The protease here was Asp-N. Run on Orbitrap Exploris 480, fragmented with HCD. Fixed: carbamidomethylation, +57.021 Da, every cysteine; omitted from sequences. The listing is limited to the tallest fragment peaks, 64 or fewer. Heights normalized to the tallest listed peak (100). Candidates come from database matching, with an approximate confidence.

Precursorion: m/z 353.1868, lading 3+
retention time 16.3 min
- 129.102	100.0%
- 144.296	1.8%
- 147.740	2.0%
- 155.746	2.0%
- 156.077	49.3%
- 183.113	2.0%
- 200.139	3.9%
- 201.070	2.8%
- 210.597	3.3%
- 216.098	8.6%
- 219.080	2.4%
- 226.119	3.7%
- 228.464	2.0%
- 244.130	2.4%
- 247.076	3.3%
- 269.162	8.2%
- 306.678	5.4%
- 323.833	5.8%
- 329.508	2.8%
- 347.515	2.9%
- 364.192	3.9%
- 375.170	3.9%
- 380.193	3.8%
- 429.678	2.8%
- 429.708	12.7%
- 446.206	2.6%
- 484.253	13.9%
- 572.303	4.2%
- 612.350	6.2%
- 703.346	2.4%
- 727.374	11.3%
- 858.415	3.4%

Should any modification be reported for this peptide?
No.

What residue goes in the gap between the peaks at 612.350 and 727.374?
The interval measures 115.024 and matches aspartate (D), residue mass 115.027.

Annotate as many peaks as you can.
mz,ion
156.077,y1
269.162,y2
484.253,y4
612.350,y5
306.678,y5(2+)
727.374,y6
364.192,y6(2+)
858.415,y7
429.708,y7(2+)
329.508,y8(3+)
200.139,b2
446.206,b4
380.193,y3-NH3
183.113,b2-NH3
347.515,p-NH3(3+)
216.098,internal-SQ
219.080,internal-MD-CO
244.130,internal-DK
247.076,internal-MD
375.170,internal-KMD

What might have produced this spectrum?
1. AKMDKSQIH (confidence 99%)